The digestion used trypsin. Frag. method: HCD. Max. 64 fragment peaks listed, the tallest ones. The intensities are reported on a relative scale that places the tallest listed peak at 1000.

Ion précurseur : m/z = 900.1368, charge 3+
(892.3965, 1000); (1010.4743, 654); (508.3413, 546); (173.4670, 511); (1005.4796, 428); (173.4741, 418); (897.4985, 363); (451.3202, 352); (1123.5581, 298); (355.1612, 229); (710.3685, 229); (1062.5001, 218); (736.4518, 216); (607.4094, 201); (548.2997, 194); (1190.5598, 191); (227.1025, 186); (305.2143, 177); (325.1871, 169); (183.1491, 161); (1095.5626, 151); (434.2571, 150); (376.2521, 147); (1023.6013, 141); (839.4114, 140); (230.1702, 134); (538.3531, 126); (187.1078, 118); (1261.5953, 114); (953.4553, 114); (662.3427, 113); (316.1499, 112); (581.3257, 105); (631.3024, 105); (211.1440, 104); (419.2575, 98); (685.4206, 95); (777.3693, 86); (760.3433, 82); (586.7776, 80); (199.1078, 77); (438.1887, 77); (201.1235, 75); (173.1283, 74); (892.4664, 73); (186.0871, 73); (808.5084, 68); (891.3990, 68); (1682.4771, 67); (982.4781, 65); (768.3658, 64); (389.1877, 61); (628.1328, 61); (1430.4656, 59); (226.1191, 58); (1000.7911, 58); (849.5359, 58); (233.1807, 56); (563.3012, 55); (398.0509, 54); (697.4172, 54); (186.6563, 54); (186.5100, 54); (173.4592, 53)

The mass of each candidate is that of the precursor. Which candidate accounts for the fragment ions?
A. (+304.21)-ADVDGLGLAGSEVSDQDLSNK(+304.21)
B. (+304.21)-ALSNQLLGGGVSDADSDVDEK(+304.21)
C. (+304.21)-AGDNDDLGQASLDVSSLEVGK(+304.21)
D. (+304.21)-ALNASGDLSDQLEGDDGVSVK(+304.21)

Answer C: (+304.21)-AGDNDDLGQASLDVSSLEVGK(+304.21).

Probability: 99%
Ion assignments: 305.2143 [intact tag], 316.1499 [int SLD], 376.2521 [b1], 451.3202 [y1], 508.3413 [y2], 548.2997 [b3], 607.4094 [y3], 662.3427 [b4], 736.4518 [y4], 760.3433 [b5-NH3], 777.3693 [b5], 849.5359 [y5], 892.3965 [b6], 1005.4796 [b7], 1023.6013 [y7], 1062.5001 [b8], 1190.5598 [b9], 1261.5953 [b10]